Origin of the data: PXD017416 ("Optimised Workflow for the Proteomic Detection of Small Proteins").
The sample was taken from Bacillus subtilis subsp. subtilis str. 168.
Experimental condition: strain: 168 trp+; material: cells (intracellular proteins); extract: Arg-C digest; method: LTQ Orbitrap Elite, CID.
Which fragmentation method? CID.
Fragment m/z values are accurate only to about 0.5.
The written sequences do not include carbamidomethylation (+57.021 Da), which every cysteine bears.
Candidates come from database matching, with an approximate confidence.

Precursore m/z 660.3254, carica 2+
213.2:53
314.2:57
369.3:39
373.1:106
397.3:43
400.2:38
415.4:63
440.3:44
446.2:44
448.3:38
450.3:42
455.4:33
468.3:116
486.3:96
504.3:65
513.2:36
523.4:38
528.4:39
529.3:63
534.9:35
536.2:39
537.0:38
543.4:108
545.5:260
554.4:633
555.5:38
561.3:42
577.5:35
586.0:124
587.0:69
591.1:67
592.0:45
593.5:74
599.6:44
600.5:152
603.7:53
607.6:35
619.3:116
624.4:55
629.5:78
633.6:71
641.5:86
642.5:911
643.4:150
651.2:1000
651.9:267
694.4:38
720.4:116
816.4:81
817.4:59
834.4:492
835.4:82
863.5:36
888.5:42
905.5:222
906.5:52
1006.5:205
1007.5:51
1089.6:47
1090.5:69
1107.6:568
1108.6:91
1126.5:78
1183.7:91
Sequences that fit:
* IVTTANTDEEAR, very strong
Mods: none
Formula: C53H90N16O23
Bonds covered: 7 of 11
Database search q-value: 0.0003
From protein: Large ribosomal subunit protein uL5 (rplE, P12877)
Protein's organism: Bacillus subtilis
Neutral mass: 1318.636 Da
Cleavage: one end was not made by the enzyme
Ion assignments: 504.3 y4, 619.3 y5 +D, 720.4 y6 +T, 834.4 y7 +N, 905.5 y8 +A, 1006.5 y9 +T, 1107.6 y10 +T, 554.4 y10^2, 213.2 b2 +IV, 314.2 b3 +T, 415.4 b4 +T, 486.3 b5 +A, 600.5 b6 +N, 816.4 b8 +TD, 888.5 y8-NH3, 1089.6 y10-H2O, 1090.5 y10-NH3, 545.5 y10-H2O^2, 397.3 b4-H2O, 468.3 b5-H2O, 651.2 precursor-H2O^2, 835.4 y7 M+1, 906.5 y8 M+1, 1007.5 y9 M+1, 1108.6 y10 M+1